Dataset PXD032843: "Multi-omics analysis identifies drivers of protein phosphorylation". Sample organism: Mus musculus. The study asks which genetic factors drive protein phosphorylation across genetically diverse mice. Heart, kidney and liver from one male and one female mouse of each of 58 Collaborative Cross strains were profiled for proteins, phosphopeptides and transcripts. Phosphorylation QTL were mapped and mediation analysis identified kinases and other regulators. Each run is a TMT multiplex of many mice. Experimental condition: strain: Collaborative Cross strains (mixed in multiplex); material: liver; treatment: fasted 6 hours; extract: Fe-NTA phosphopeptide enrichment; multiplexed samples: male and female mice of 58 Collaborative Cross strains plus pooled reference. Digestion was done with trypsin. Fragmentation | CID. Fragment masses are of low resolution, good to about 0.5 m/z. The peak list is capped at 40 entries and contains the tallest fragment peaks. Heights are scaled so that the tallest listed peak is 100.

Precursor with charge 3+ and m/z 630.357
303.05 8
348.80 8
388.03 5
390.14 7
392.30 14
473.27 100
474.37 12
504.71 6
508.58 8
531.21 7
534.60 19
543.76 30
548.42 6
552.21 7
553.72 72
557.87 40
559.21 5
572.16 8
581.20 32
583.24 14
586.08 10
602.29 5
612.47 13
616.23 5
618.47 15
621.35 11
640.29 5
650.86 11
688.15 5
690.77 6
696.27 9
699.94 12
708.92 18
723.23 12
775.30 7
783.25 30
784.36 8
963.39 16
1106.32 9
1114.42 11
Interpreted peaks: 473.27 = y2 | 474.37 = y2 M+1 | 508.58 = b7++ or b8-H3PO4++ | 534.60 = y8++ | 552.21 = b9-H3PO4++ | 557.87 = b8++ | 583.24 = y3-H2O | 612.47 = a4 | 616.23 = y9-H2O++ | 640.29 = b4 | 699.94 = b11-H2O++ | 708.92 = b11++ | 723.23 = b5-H3PO4 | 775.30 = y5 | 1114.42 = b8
Likeliest peptide: [TMT6plex]-PLIST[Phospho]PPVSSQPK[TMT6plex] (prob. 90%) / [TMT6plex]-PLIS[Phospho]TPPVSSQPK[TMT6plex] (prob. 10%)
The peaks do not settle the modification site.
Matched intensity: 45%; Bond coverage: 4 of 12; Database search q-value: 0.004; Source protein: WW domain-containing adapter protein with coiled-coil (Wac, Q924H7); Position in protein: 467-479; Taxon: Mus musculus; Precursor neutral mass: 1888.049 Da